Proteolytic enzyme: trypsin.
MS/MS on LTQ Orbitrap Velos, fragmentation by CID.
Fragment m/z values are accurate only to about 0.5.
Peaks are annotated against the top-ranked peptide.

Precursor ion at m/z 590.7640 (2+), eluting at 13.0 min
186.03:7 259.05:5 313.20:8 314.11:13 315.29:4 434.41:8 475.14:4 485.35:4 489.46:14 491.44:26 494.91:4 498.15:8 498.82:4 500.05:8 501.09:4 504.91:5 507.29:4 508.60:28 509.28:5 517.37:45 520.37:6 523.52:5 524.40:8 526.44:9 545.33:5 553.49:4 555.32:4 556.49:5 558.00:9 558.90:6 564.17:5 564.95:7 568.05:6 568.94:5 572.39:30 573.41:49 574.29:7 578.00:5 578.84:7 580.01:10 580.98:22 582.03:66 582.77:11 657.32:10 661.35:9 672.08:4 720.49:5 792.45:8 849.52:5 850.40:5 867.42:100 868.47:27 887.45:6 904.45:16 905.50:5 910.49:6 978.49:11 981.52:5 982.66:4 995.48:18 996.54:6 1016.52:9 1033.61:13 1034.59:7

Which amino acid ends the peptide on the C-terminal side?
E, that is, glutamate.

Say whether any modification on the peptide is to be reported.
No, there is none to report.

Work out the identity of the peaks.
520.37 y4, 657.32 y5, 867.42 y7, 434.41 y7^2, 995.48 y8, 186.03 b2, 314.11 b3, 524.40 b5, 661.35 b6, 904.45 b8, 1033.61 b9, 517.37 b9^2, 259.05 y2-18, 978.49 y8-17, 489.46 y8-18^2, 507.29 b5-17, 887.45 b8-17, 1016.52 b9-17, 582.03 precursor-18^2, 868.47 y7 iso1, 905.50 b8 iso1, 996.54 y8 iso1, 1034.59 b9 iso1

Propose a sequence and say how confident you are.
GQQPLHENEE [near certain, 99%]